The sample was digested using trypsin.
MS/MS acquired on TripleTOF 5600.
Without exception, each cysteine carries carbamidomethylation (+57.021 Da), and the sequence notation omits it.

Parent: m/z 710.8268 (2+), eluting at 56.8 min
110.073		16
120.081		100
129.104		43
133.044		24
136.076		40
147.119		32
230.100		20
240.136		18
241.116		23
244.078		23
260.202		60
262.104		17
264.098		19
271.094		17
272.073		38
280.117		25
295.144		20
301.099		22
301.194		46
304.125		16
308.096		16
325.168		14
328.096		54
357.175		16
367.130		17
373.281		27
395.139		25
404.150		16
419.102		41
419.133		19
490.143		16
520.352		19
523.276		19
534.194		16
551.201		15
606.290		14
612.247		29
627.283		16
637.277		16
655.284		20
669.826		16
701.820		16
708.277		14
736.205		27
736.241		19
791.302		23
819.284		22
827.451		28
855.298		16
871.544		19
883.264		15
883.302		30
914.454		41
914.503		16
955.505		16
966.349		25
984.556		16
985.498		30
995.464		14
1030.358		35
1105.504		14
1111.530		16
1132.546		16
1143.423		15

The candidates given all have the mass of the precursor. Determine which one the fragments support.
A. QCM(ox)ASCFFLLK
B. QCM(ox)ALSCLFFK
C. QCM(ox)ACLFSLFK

The answer is A, QCM(ox)ASCFFLLK. In terms of matched b and y ions, the counts are 6 for A, 2 for B and 2 for C.

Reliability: high, 99%
Identified fragments: 120.081 -> immonium F, 260.202 -> y2, 129.104 -> y1-H2O, 419.102 -> b3-NH3, 272.073 -> b2-NH3, 1030.358 -> b8-H2O, 985.498 -> y8, 883.302 -> b7-H2O, 827.451 -> y6, 373.281 -> y3, 395.139 -> internal-SCF, 133.044 -> immonium C(cam), 520.352 -> y4, 490.143 -> b4-NH3, 701.820 -> parent-H2O²⁺, 1132.546 -> y9, 1143.423 -> b9-H2O